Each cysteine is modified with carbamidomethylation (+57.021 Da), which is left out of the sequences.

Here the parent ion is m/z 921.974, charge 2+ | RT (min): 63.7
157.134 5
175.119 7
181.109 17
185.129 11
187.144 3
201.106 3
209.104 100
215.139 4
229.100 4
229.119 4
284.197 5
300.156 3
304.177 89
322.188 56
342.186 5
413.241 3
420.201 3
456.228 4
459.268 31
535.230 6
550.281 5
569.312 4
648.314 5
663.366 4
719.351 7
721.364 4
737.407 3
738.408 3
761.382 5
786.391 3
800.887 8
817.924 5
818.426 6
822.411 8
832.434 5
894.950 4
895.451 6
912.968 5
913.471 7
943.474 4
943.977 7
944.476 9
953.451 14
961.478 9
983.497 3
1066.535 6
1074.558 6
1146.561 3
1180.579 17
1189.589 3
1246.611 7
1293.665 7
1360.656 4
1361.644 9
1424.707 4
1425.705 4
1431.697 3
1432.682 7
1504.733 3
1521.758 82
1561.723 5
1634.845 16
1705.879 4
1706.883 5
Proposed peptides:
1. HALPMINIMTFDGNIR (confidence 99%)
Mods: none
Formula: C81H131N23O22S2
Explained intensity: 78%
Bond coverage: 12 of 15
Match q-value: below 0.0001
Protein: Valine--tRNA ligase (valS, Q7MZ25)
Stretches of unproven order: F11-D12, G13-I15
Labelled peaks: AL-CO internal (157.134), y1 (175.119), a2 (181.109), AL internal (185.129), PM-CO internal (201.106), b2 (209.104), PM internal (229.100), b3-H2O (304.177), b3 (322.188), LPM internal (342.186), PMIN internal (456.228), y4 (459.268), b5 (550.281), PMINI internal (569.312), b6 (663.366), y6 (721.364), y13++ (761.382), y14++ (817.924), y14++ isotope (818.426), y7 (822.411), precursor-H2O++ (912.968), precursor-H2O++ isotope (913.471), y8 (953.451), y9 (1066.535), y10 (1180.579), y11 (1293.665), y12 (1424.707), y12 isotope (1425.705), y13-NH3 (1504.733), y13 (1521.758), y14 (1634.845), y15 (1705.879), y15 isotope (1706.883)

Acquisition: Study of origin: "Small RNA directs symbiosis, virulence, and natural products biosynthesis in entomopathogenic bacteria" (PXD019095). This one is from Photorhabdus laumondii. Cleavage enzyme: trypsin. Note that the instrument was Q Exactive.